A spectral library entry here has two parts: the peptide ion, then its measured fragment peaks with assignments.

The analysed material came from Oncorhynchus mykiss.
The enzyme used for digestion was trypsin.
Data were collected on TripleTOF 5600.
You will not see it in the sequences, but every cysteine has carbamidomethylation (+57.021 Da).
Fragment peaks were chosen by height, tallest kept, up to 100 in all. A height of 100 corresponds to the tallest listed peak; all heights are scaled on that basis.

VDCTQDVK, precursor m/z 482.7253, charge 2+
215.10;9 "b2"
228.16;4
230.13;4
231.12;4
234.13;4
235.13;4
244.16;6
246.18;29 "y2"
276.06;9
327.13;6
350.83;24
360.83;9
361.20;15
368.85;15
410.81;13
428.80;33
446.79;11
473.72;13 "precursor-H2O 2+"
489.28;7 "y4"
505.17;7
590.32;35 "y5"
604.23;6 "b5"
606.27;6
620.18;7
693.30;12
719.25;6
749.36;6
750.35;92 "y6"
756.35;6
795.35;7
806.41;6
818.36;6
829.36;4
847.34;9
848.33;4
848.39;4
865.37;100 "y7"
942.42;4
1070.44;2
1141.54;2
1196.40;2
1389.55;2
Match probability: 0.99

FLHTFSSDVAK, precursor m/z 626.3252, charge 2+
209.09;11
215.10;17 "int. DV"
218.15;17 "y2"
219.08;11
221.13;11
233.17;33 "a2"
239.12;11
249.17;39
250.13;16
251.15;11 "int. LH"
255.15;16
277.15;28
392.21;11
398.21;36 "b3"
472.21;16
487.23;16
496.24;61 "y9 2+"
606.32;33 "y6"
609.38;22
617.32;33 "precursor-H2O 2+"
657.28;27
675.26;22
753.38;61 "y7"
774.34;25
791.38;17
827.38;27
854.43;100 "y8"
862.43;28
917.39;22
935.41;22
935.47;22
955.49;12
955.54;28
975.50;33
986.55;11
991.49;44 "y9"
1034.47;11
1068.60;11
1087.55;11 "y10-NH3"
1197.45;5
1197.51;5
1369.66;5
1387.74;5
1446.65;6
Match probability: 0.98

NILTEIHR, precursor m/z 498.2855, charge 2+
200.14;29 "a2"
201.14;1
215.14;1
228.14;15 "b2"
231.10;1 "int. TE"
234.13;1
252.14;2
282.18;1
295.15;2 "y2-NH3"
312.18;4 "y2"
326.16;2
341.23;5
384.73;2
425.26;7 "y3"
441.27;1 "y7 2+"
442.26;1 "b4"
446.25;4
481.24;2 "int. TEIH"
536.28;2
554.31;10 "y4"
638.32;1 "y5-NH3"
653.80;1
655.35;59 "y5"
707.42;1
726.40;1
750.45;5
751.43;6
760.42;1
768.44;100 "y6"
778.42;3
832.26;1
881.51;2 "y7"
891.51;4
892.55;1
977.54;2
Match probability: 0.99